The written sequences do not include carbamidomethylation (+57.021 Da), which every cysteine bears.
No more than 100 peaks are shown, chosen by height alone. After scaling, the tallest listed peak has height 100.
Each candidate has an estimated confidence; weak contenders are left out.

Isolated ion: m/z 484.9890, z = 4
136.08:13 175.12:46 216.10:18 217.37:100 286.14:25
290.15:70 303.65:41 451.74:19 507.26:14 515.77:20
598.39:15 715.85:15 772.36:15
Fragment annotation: 136.08 [Y immonium] | 175.12 [y1] | 216.10 [b2] | 286.14 [internal-DAV] | 290.15 [y2] | 451.74 [y7 2+] | 507.26 [b4] | 515.77 [y8 2+] | 715.85 [y12 2+] | 772.36 [y6-NH3]
ID: SQYKDDAVQIIDRDDR, 0.90
Modified residues: none
Mass error: -0.9 ppm
Intensity explained: 62%
Cleavages seen: 6 of 15
Protein's organism: Streptococcus mutans

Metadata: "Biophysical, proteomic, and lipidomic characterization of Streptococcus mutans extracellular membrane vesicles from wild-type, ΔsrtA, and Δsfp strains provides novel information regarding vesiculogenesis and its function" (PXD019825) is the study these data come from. The sample under study is from Streptococcus mutans serotype C. Sample conditions: material: cytoplasmic membrane; medium: Terleckyj defined medium; genotype: wild type. Protein cleavage by trypsin. Data acquired on Q Exactive HF.